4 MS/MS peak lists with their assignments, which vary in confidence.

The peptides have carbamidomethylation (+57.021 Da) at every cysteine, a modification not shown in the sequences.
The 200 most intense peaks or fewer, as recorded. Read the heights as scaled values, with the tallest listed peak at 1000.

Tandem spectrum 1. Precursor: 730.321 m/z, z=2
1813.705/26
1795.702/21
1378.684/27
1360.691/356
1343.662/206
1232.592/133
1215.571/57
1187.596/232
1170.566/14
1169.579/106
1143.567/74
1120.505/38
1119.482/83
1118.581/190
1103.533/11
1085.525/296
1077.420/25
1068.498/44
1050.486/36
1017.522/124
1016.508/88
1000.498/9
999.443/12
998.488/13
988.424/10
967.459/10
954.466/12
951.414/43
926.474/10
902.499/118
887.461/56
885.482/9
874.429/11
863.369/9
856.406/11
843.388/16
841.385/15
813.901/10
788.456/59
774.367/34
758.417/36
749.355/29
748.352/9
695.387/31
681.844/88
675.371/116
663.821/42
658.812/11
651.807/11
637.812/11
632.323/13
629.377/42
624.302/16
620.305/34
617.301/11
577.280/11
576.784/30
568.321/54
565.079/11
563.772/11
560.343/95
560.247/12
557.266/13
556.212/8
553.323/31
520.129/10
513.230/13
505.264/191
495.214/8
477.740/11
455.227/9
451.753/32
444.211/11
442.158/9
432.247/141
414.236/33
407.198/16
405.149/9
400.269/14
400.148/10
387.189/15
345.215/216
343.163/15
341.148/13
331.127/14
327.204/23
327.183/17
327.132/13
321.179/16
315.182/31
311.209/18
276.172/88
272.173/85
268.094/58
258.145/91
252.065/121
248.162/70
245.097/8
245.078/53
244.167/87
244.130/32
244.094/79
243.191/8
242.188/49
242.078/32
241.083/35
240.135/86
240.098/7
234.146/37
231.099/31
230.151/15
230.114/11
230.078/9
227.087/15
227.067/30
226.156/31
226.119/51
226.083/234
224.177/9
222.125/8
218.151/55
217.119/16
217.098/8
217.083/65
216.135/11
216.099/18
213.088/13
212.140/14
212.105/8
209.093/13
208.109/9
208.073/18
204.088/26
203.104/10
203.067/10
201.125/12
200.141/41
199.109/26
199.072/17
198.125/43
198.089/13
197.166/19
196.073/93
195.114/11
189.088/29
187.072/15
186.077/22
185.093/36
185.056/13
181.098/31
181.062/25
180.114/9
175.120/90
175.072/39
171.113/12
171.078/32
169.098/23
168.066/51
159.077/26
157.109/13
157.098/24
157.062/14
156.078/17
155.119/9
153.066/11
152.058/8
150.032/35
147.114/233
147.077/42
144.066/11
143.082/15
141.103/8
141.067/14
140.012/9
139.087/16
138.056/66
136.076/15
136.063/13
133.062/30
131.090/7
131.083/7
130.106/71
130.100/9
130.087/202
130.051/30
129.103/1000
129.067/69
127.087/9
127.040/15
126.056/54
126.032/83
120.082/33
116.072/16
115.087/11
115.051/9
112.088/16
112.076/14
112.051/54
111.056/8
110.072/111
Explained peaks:
ion	m/z
y1-H2O	129.10
y1-NH3	130.09
a2	147.08
y1	147.11
b2-H2O	157.06
b2	175.07
y2-H2O	230.15
b3-H3PO4	244.09
y2	248.16
y3-H2O	327.20
TDN internal	331.13
DNL internal	343.16
y3	345.22
y4-H2O	414.24
y4	432.25
TDNL internal	444.21
y8^2	451.75
y5	560.34
y12-H3PO4^2	637.81
y6	675.37
y7	788.46
y8	902.50
y9-NH3	1000.50
y9	1017.52
y10	1118.58
y11-H3PO4	1187.60
Leading candidate: SSS[Phospho]TDNLDKSPTK
Certainty: 80%
Other possibilities: S[Phospho]SSTDNLDKSPTK (10%); SS[Phospho]STDNLDKSPTK (5%)
Localization is not certain.

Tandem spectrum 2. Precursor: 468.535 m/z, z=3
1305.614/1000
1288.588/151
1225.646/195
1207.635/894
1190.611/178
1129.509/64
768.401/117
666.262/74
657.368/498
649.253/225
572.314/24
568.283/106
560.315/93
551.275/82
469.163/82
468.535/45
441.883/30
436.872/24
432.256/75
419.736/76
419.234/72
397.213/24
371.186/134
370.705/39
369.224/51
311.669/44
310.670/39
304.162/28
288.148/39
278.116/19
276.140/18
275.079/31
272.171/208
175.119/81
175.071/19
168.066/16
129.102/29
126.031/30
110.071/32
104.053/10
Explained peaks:
ion	m/z
Imm-M	104.05
y1	175.12
b2	288.15
y2	304.16
y6-H3PO4^2	370.71
b3-H3PO4	371.19
y7-H3PO4^2	419.23
y7-H3PO4^2 13C	419.74
y3	432.26
precursor^3	468.54
y4	560.32
b5-H3PO4	649.25
y5	657.37
Leading candidate: MRT[Phospho]PT[Phospho]PQKER
Certainty: 99%
Other possibilities: none
Modified residues: phosphorylation on T3 and phosphorylation on T5

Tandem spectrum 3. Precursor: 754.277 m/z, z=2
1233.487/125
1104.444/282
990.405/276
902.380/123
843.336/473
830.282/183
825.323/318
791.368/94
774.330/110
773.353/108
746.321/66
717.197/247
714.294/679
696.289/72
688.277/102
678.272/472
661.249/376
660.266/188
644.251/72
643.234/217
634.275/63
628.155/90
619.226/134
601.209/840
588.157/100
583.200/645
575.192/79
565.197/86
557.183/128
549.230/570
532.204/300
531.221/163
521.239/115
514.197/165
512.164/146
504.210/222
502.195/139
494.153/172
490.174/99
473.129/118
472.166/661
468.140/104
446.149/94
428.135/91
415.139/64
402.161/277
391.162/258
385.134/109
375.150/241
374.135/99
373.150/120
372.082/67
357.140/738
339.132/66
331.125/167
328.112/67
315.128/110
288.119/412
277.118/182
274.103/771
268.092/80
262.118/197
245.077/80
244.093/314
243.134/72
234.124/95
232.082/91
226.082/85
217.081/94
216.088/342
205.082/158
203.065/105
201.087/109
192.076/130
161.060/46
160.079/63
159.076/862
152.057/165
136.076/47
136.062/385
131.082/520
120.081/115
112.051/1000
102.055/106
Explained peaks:
ion	m/z
Imm-E	102.06
Imm-F	120.08
a2	131.08
b2	159.08
b2 13C	160.08
y2	205.08
y3-H3PO4	274.10
b3	288.12
AEN internal	315.13
y3	372.08
ENF-H2O internal	373.15
y4-H3PO4	375.15
b4-NH3	385.13
ENF internal	391.16
b4	402.16
y4	473.13
y5-H3PO4	490.17
a5	521.24
b5-H2O	531.22
b5-NH3	532.20
b5	549.23
y5	588.16
y6-H3PO4	619.23
b6-H2O	660.27
b6-NH3	661.25
b6	678.27
y6	717.20
b7-H2O	773.35
b7-NH3	774.33
y7	830.28
Leading candidate: SAENFEIEDTS[Phospho]DA
Certainty: 95%
Other possibilities: none
Modified residues: phosphorylation on S11

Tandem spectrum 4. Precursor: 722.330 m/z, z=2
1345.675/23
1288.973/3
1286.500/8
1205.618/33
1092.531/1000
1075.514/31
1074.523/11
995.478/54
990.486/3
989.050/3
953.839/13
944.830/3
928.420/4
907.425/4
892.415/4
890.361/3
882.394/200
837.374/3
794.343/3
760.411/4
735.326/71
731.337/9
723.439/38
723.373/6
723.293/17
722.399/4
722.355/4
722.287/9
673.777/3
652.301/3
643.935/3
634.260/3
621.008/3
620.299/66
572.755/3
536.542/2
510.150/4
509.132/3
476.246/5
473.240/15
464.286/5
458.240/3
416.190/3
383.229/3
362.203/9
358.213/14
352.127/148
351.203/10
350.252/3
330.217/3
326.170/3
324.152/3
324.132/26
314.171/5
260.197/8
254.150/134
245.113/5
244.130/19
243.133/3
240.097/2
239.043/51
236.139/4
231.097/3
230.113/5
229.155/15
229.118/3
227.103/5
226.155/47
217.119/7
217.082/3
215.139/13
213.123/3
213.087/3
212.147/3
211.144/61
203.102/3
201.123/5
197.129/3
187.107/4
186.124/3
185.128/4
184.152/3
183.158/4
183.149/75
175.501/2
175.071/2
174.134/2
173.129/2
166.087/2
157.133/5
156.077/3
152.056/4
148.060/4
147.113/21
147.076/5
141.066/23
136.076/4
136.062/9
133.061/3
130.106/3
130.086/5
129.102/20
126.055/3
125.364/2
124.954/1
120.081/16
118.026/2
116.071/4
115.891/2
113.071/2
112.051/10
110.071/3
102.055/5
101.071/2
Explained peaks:
ion	m/z
Imm-Q	101.07
Imm-F	120.08
y1-H2O	129.10
y1-NH3	130.09
y1-H2O 13C	130.11
b2-H3PO4	141.07
y1	147.11
AL-CO internal	157.13
LP-CO internal	183.15
LP-CO internal 13C	184.15
AL internal	185.13
LP internal	211.14
LP internal 13C	212.15
b2	239.04
b3-H3PO4	254.15
a3	324.13
b4-H3PO4	351.20
b3	352.13
PLF internal	358.21
y3	362.20
y4-H2O	458.24
b5-H3PO4	464.29
PLFD internal	473.24
y4	476.25
y6	620.30
y7	735.33
y8	882.39
y9	995.48
y10-H2O	1074.52
y10-NH3	1075.51
y10	1092.53
y11	1205.62
Leading candidate: S[Phospho]ALPLFDGSNSQK
Certainty: 99%
Other possibilities: none
Modified residues: phosphorylation on S1

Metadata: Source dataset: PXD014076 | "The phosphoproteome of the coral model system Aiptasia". Material from Exaiptasia diaphana was analysed. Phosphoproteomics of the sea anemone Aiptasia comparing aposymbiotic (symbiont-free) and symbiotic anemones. The proteins were cleaved with trypsin. Peaks come from MaxQuant's processed lists, in which most multiply charged fragments are given as 1+.